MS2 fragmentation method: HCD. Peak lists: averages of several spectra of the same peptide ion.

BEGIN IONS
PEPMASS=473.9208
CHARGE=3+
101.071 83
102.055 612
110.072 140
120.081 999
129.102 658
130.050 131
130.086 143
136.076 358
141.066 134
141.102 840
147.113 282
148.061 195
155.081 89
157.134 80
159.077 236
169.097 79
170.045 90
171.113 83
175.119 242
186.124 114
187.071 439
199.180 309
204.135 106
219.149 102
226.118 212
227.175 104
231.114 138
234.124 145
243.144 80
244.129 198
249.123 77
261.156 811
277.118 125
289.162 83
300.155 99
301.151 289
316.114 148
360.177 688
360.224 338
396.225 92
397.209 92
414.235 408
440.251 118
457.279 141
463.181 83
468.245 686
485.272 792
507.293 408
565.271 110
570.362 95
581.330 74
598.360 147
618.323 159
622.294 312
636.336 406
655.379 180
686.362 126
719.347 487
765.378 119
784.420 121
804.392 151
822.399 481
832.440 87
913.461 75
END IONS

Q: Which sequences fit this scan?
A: [Carbamidomethyl]-KDIALGEEFVNK [85%]; or K[Carbamidomethyl]DIALGEEFVNK [10%]

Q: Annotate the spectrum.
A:
120.081 → imm. F
261.156 → y2
485.272 → b4
468.245 → y8²⁺
129.102 → y1-H2O
102.055 → imm. E
822.399 → y7
187.071 → int. GE
507.293 → y4
414.235 → b3
636.336 → y5
360.224 → y3
301.151 → b2
147.113 → y1
159.077 → int. GE-CO
244.129 → y2-NH3
655.379 → b6
618.323 → y5-H2O
804.392 → y7-H2O
316.114 → int. GEE
598.360 → b5
130.086 → y1-NH3
457.279 → a4
277.118 → int. EF
784.420 → b7
765.378 → y6
186.124 → b1
300.155 → int. DIA
570.362 → a5
396.225 → b3-H2O
397.209 → b3-NH3
171.113 → int. LG
463.181 → int. GEEF
243.144 → y2-H2O
249.123 → int. EF-CO
913.461 → b8
581.330 → b5-NH3